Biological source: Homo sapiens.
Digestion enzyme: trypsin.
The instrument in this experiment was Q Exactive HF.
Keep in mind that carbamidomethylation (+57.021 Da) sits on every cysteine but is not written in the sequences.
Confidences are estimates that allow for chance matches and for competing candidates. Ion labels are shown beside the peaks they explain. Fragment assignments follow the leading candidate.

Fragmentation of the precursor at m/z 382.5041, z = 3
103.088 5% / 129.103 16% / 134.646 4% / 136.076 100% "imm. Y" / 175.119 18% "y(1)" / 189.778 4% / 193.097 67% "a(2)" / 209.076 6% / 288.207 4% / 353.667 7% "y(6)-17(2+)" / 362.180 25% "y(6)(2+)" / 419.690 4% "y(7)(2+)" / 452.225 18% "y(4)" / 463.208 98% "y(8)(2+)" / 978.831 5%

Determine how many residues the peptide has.
Peptide length = 10 residues.

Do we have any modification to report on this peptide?
No, there is none to report.

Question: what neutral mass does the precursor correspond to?
By the relation M = (m/z − 1.00728) × 3, M is 1144.490 Da.

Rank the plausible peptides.
GYSDRDGYGR
Confidence in the match: 99%

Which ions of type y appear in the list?
y1, y4, y6, y7 and y8.